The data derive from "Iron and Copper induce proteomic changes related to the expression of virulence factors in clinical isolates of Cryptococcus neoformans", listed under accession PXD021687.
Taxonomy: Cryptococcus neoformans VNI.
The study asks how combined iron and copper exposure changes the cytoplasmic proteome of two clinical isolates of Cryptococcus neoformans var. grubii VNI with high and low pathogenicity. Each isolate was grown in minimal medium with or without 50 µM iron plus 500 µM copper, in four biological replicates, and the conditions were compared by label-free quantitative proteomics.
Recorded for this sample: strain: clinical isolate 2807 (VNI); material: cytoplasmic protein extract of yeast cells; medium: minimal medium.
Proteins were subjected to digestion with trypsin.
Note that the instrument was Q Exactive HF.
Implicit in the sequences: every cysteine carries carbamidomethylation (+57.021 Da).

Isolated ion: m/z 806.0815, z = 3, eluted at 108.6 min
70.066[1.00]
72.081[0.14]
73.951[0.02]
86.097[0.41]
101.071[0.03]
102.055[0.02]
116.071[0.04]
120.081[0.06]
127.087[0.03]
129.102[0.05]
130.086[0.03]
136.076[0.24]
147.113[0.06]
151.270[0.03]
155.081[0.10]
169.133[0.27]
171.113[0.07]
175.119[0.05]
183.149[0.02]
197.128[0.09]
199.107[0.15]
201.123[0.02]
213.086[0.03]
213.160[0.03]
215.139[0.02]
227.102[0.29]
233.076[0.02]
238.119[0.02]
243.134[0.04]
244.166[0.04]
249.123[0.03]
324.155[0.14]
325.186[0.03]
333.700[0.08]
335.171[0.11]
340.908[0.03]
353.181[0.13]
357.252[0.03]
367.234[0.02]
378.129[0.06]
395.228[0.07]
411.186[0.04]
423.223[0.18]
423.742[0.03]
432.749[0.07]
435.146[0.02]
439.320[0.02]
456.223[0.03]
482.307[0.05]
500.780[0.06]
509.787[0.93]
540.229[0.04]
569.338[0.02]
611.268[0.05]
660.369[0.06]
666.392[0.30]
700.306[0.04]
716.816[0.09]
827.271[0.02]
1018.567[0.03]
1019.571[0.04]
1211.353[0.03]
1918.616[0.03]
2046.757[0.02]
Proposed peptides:
1. SPWTNNYLPEPVPGPTPSPPLR (90%)
Modified residues: none | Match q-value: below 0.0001 | Protein's organism: Cryptococcus neoformans | Precursor neutral mass: 2415.223 Da | Order not shown by the fragments: S1-N6, Y7-V12, P13-G14, P15-T16, P19-L21
Peak identities:
70.066[1.00] [imm(P)]
72.081[0.14] [imm(V)]
73.951[0.02] [?]
86.097[0.41] [imm(L/I)]
101.071[0.03] [?]
102.055[0.02] [imm(E)]
116.071[0.04] [?]
120.081[0.06] [?]
127.087[0.03] [internal-PG-CO]
129.102[0.05] [?]
130.086[0.03] [?]
136.076[0.24] [imm(Y)]
147.113[0.06] [?]
151.270[0.03] [?]
155.081[0.10] [internal-PG]
169.133[0.27] [internal-PV-CO]
171.113[0.07] [internal-PT-CO]
175.119[0.05] [y1+]
183.149[0.02] [?]
197.128[0.09] [internal-PV]
199.107[0.15] [internal-PT]
201.123[0.02] [?]
213.086[0.03] [?]
213.160[0.03] [?]
215.139[0.02] [?]
227.102[0.29] [internal-PE]
233.076[0.02] [?]
238.119[0.02] [?]
243.134[0.04] [?]
244.166[0.04] [?]
249.123[0.03] [?]
324.155[0.14] [internal-PEP]
325.186[0.03] [y6-NH3++]
333.700[0.08] [y6++]
335.171[0.11] [?]
340.908[0.03] [?]
353.181[0.13] [internal-PGPT]
357.252[0.03] [?]
367.234[0.02] [?]
378.129[0.06] [?]
395.228[0.07] [internal-SPPL]
411.186[0.04] [?]
423.223[0.18] [internal-PEPV]
423.742[0.03] [y8-H2O++]
432.749[0.07] [y8++]
435.146[0.02] [?]
439.320[0.02] [?]
456.223[0.03] [?]
482.307[0.05] [y4+]
500.780[0.06] [y10-H2O++]
509.787[0.93] [y10++]
540.229[0.04] [?]
569.338[0.02] [y5+]
611.268[0.05] [?]
660.369[0.06] [?]
666.392[0.30] [y6+]
700.306[0.04] [b6+]
716.816[0.09] [?]
827.271[0.02] [?]
1018.567[0.03] [y10+]
1019.571[0.04] [y10+ 13C]
1211.353[0.03] [?]
1918.616[0.03] [?]
2046.757[0.02] [?]